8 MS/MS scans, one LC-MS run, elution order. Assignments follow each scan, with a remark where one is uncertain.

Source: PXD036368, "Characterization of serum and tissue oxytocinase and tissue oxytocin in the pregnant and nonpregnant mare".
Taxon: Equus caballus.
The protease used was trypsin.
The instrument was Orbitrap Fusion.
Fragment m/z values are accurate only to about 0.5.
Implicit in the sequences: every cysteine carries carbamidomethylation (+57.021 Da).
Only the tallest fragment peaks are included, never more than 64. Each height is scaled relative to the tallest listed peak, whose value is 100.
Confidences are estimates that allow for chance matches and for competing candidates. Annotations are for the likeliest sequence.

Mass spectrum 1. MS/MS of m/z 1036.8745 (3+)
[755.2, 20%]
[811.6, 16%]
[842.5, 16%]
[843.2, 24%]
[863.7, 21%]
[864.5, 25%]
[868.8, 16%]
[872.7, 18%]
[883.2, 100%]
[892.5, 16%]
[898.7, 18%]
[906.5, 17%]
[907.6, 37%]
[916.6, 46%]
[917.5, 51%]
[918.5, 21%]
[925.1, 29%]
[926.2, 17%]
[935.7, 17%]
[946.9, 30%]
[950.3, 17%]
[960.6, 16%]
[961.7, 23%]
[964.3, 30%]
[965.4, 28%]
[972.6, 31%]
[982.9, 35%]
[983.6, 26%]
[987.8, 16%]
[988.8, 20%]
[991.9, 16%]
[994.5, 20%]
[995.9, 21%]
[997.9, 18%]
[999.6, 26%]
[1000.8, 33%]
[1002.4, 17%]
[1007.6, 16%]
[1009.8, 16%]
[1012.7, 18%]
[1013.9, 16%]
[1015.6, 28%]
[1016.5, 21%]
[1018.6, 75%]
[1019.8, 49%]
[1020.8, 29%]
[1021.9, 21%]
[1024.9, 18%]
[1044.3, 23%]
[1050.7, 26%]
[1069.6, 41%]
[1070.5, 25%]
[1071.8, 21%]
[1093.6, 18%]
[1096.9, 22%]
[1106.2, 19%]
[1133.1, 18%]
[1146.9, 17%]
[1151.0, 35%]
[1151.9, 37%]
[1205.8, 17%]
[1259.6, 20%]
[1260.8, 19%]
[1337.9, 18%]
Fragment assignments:
916.6,y(9)
1259.6,y(12)
755.2,b(14)²⁺
811.6,b(15)²⁺
868.8,b(16)²⁺
925.1,b(17)²⁺
982.9,b(18)²⁺
1096.9,b(20)²⁺
1069.6,b(10) or y(20)²⁺
1260.8,y(12) M+1
Best hit: KKEPVGDESVPENVLNLDDLTADALANLK picked at isotope +1 - leaning

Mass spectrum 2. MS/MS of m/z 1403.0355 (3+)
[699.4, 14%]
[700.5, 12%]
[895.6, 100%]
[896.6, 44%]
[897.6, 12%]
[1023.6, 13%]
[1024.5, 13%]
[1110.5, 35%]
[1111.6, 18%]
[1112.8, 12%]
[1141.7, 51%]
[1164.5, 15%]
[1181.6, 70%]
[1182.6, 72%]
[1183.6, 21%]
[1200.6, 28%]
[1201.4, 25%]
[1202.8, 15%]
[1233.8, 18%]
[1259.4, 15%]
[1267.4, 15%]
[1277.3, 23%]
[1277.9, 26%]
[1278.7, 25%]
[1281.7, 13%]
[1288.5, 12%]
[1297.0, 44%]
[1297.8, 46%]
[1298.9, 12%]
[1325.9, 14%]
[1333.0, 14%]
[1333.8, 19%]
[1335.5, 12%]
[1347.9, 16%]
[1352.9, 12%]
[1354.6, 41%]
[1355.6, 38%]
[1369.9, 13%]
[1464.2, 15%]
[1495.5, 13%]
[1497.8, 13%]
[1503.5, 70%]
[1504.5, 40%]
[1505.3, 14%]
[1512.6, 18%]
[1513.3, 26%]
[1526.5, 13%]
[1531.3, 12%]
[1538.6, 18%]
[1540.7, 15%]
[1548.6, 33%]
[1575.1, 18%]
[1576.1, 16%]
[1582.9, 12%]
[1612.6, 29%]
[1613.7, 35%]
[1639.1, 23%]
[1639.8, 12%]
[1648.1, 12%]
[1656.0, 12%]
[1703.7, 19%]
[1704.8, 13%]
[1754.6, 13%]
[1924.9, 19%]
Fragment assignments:
699.4,y(6)
895.6,y(8)
1023.6,y(9)
1110.5,y(10)
1181.6,y(11)
1540.7,y(14)
1141.7,y(21)²⁺
1297.0,y(24)²⁺
1354.6,y(25)²⁺
1503.5,y(28)²⁺
1639.8,y(31)²⁺
1703.7,y(33)²⁺
1200.6,b(12)
1497.8,b(15)
1612.6,b(16)
1512.6,b(29)²⁺
1548.6,b(30)²⁺
1656.0,b(32)²⁺
1582.9,b(31)-H2O²⁺
896.6,y(8) M+1
1111.6,y(10) M+1
1201.4,b(12) M+1
1613.7,b(16) M+1
Best hit: YTLSYTAGAQGSPLSDPDVQITGN[Deamidated]NIM[Oxidation]LVASQPVLQGPER picked at isotope +2 - tentative or YTLSYTAGAQGSPLSDPDVQITGNN[Deamidated]IM[Oxidation]LVASQPVLQGPER picked at isotope +2 - doubtful or YTLSYTAGAQGSPLSDPDVQ[Deamidated]ITGNNIM[Oxidation]LVASQPVLQGPER picked at isotope +2 - doubtful

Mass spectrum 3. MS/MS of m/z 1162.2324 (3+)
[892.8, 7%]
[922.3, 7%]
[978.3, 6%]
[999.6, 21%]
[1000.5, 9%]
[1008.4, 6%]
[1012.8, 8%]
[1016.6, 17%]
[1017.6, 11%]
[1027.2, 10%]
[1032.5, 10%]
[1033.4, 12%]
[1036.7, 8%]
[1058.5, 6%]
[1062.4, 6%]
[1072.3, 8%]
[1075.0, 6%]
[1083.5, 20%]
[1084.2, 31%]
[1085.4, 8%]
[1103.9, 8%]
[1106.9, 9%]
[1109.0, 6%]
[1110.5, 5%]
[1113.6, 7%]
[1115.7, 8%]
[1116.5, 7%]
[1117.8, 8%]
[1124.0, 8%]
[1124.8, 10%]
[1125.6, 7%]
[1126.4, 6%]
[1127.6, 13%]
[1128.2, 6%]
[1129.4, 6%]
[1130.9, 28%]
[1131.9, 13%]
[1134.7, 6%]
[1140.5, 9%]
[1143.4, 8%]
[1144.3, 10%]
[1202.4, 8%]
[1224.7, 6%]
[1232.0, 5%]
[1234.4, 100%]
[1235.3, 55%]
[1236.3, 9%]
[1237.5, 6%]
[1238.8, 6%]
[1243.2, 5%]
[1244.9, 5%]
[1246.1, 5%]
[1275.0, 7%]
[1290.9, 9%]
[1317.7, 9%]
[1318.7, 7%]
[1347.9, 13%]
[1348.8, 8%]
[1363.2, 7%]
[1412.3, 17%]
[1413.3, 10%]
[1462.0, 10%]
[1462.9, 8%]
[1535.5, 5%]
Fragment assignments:
1234.4,y(23)²⁺
1290.9,y(24)²⁺
1347.9,y(25)²⁺
1412.3,y(26)²⁺
1462.0,y(27)²⁺
1016.6,b(10)
1113.6,b(11)
1317.7,b(13)
1083.5,y(20)²⁺ or b(21)-H2O²⁺
1017.6,b(10) M+1
1318.7,b(13) M+1
Best hit: GGADLFVENLPGFPDNIRPSSSGGYWVGM[Oxidation]ATVR picked at isotope +2 - tentative or GGADLFVENLPGFP[Oxidation]DNIRPSSSGGYWVGMATVR picked at isotope +2 - doubtful or GGADLFVENLPGFPDNIRP[Oxidation]SSSGGYWVGMATVR picked at isotope +2 - doubtful
Too few site-determining ions to place the modification firmly.

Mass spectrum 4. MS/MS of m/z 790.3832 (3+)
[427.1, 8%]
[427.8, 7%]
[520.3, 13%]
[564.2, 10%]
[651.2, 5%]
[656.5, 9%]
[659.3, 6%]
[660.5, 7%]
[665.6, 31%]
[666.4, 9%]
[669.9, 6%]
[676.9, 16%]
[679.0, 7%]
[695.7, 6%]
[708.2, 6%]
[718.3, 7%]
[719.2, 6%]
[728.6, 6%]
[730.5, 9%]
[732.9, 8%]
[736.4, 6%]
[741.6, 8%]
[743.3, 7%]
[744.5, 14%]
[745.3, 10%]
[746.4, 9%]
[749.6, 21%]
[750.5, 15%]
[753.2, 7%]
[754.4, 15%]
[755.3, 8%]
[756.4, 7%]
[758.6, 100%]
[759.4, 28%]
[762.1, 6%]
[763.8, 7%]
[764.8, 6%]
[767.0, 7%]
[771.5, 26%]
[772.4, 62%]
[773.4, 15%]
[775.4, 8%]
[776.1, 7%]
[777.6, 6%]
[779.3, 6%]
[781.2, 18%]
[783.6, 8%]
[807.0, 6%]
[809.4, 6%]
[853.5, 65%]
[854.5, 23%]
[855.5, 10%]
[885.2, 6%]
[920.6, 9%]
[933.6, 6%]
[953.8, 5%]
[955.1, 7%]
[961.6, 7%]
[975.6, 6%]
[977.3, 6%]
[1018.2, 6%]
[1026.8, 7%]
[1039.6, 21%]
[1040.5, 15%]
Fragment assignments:
853.5,y(7)
1039.6,y(8)
520.3,y(8)²⁺
669.9,y(10)²⁺
665.6,b(11)²⁺
758.6,b(12)²⁺
807.0,b(13)²⁺
656.5,b(11)-H2O²⁺
854.5,y(7) M+1
1040.5,y(8) M+1
Best hit: GFNYHQGPEWLWPTGYFLR picked at isotope +1 - tentative

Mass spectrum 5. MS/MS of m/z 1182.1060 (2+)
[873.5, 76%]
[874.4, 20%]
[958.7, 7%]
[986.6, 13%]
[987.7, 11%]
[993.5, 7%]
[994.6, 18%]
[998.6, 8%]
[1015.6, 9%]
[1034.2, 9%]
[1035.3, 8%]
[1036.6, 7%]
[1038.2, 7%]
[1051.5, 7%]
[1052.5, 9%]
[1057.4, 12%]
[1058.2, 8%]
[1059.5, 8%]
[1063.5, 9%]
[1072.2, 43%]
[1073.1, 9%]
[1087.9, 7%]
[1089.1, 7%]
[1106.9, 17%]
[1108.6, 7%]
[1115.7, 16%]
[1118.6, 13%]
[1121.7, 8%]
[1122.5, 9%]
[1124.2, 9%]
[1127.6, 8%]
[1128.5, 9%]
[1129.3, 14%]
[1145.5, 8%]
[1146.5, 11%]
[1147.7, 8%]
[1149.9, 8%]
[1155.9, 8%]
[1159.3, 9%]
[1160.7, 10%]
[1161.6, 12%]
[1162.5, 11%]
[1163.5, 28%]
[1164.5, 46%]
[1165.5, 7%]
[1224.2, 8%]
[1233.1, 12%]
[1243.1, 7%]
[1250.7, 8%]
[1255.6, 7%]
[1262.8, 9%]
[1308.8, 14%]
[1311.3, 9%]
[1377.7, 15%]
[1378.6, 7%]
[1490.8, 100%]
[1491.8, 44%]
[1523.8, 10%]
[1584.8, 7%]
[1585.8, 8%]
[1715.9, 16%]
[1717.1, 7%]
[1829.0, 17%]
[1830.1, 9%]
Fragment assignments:
873.5,y(9)
986.6,y(10)
1523.8,y(15)
1147.7,b(12)
1262.8,b(13)
1377.7,b(14)
1490.8,b(15)
1715.9,b(18)
1829.0,b(19)
1015.6,b(21)²⁺
1072.2,b(22)²⁺
1115.7,b(23)²⁺
874.4,y(9) M+1
1378.6,b(14) M+1
1491.8,b(15) M+1
1717.1,b(18) M+1
1830.1,b(19) M+1
Best hit: VGDALTLAVGHLDDLPGALSNLSD - confident
Precursor mass error: -1.8 ppm
Explained intensity: 46%
Cleavage: one end was not made by the enzyme

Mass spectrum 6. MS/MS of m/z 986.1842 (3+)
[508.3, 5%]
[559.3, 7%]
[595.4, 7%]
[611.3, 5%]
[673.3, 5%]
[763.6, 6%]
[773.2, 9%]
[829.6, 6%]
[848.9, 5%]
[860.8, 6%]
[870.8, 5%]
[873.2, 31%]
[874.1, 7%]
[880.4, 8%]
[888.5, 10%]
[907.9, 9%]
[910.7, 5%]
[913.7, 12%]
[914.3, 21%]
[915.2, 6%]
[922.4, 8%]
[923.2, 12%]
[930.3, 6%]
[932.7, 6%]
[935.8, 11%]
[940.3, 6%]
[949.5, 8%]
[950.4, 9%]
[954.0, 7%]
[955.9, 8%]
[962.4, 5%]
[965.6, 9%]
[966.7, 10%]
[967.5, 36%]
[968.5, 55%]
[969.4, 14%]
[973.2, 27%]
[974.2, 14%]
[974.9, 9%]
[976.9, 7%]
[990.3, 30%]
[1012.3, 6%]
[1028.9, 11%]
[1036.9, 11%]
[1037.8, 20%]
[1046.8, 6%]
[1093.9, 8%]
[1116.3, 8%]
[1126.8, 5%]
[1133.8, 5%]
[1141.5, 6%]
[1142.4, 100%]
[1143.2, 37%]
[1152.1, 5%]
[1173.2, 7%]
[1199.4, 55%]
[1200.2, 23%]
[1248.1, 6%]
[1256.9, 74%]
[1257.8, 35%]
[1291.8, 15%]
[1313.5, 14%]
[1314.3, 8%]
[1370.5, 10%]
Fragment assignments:
595.4,y(5)
773.2,y(13)²⁺
829.6,y(14)²⁺
873.2,y(15)²⁺
922.4,y(16)²⁺
973.2,y(17)²⁺
1036.9,y(18)²⁺
1093.9,y(19)²⁺
1142.4,y(20)²⁺
1199.4,y(21)²⁺
1256.9,y(22)²⁺
1313.5,y(23)²⁺
1370.5,y(24)²⁺
559.3,b(5)
673.3,b(6)
965.6,b(18)²⁺
Best hit: SENLDNPIQTVSLGQSVFFHFPPLLR picked at isotope +1 - confident
Explained intensity: 40%
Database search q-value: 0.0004

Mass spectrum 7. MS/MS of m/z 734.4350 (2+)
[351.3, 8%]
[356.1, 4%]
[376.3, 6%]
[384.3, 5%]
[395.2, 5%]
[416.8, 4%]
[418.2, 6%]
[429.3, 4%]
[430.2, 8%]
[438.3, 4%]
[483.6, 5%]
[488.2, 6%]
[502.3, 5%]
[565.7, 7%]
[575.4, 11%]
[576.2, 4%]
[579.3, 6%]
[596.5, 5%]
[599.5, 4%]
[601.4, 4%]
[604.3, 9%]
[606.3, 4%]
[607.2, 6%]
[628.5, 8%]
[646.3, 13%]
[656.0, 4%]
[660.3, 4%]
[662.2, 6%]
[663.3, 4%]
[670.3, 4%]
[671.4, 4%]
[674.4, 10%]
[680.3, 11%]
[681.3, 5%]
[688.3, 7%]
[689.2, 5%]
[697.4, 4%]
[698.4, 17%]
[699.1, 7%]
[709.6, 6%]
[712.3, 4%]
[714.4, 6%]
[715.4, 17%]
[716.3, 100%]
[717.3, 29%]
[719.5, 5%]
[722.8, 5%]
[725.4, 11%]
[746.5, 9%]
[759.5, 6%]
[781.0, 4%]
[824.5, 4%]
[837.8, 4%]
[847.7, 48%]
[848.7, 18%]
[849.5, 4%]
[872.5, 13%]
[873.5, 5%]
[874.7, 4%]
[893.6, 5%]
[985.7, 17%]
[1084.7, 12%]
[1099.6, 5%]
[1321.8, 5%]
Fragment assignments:
351.3,y(3)
488.2,y(4)
575.4,y(5)
646.3,y(6)
759.5,y(7)
872.5,y(8)
985.7,y(9)
1084.7,y(10)
599.5,y(11)²⁺
384.3,b(4)
596.5,b(6)
709.6,b(7)
893.6,b(9)
1321.8,b(13)
725.4,precursor-H2O²⁺
873.5,y(8) M+1
Best hit: GNVLVIILASHFGK - confident
Precursor mass error: -3.7 ppm
Explained intensity: 22%
Cleavage: one end was not made by the enzyme

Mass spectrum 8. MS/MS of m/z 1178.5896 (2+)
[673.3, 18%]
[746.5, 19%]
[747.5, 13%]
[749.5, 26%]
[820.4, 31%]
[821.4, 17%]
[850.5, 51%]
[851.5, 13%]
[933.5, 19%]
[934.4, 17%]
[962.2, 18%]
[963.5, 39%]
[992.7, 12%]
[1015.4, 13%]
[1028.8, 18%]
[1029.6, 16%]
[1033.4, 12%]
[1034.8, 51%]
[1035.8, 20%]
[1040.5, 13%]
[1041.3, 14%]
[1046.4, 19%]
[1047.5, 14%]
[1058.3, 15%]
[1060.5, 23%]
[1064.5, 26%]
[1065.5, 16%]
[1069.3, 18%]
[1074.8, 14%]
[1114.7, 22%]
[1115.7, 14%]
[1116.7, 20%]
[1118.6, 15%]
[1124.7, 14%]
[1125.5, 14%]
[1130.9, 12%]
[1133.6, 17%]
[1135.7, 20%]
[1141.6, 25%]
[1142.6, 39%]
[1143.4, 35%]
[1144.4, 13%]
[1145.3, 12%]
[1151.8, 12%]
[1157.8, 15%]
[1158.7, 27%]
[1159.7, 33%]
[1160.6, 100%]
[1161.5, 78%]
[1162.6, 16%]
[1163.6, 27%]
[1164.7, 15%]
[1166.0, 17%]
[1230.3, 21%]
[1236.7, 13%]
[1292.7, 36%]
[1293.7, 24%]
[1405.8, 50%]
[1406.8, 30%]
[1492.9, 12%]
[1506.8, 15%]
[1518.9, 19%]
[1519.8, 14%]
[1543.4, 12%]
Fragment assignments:
749.5,y(7)
850.5,y(8)
963.5,y(9)
1034.8,y(10)
1163.6,y(11)
1292.7,y(12)
1405.8,y(13)
1518.9,y(14)
1064.5,b(9)
1506.8,b(13)
673.3,b(6)-H2O
820.4,b(7)-H2O
933.5,b(8)-H2O
851.5,y(8) M+1
1035.8,y(10) M+1
1065.5,b(9) M+1
1164.7,y(11) M+1
1293.7,y(12) M+1
1406.8,y(13) M+1
1519.8,y(14) M+1
Best hit: EFN[Deamidated]GQNFILEEAITGDFALVK - leaning or EFNGQN[Deamidated]FILEEAITGDFALVK - doubtful
Too few site-determining ions to place the modification firmly.